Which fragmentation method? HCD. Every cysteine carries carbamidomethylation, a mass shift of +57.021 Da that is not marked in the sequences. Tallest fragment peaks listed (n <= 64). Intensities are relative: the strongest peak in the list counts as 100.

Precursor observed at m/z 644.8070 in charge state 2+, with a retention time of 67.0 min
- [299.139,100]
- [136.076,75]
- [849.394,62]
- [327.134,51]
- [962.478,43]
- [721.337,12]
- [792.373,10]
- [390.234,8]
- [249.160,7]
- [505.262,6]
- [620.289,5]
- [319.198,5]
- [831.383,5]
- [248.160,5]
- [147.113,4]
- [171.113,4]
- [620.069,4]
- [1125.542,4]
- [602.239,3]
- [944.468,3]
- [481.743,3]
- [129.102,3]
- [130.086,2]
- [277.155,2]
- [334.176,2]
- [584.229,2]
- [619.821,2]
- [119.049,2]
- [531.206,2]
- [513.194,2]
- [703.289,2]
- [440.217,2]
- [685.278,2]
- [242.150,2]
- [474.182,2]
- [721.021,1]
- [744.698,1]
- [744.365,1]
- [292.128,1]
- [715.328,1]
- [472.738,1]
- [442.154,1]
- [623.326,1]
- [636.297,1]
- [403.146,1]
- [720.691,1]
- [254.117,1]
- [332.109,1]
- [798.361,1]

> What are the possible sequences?
YYIGATDDAATK
Reliability: 99%
Alternatives: -

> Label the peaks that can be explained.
{"299.139": "a(2)", "136.076": "Imm-Y", "849.394": "y(9)", "327.134": "b(2)", "962.478": "y(10)", "721.337": "y(7)", "792.373": "y(8)", "390.234": "y(4)", "249.160": "internal YI-CO", "505.262": "y(5)", "620.289": "y(6)", "319.198": "y(3)", "831.383": "y(9)-H2O", "248.160": "y(2)", "147.113": "y(1)", "171.113": "internal IG", "1125.542": "y(11)", "944.468": "y(10)-H2O", "481.743": "y(10)++", "129.102": "y(1)-H2O", "130.086": "y(1)-NH3", "277.155": "internal YI", "334.176": "internal YIG", "440.217": "b(3)", "242.150": "internal IGA", "472.738": "y(10)-H2O++", "636.297": "precursor-NH3++", "403.146": "internal ATDD", "332.109": "internal TDD"}

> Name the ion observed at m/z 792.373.
Identity of m/z 792.373: y(8) - the last 8 residues (ATDDAATK), charge 1+.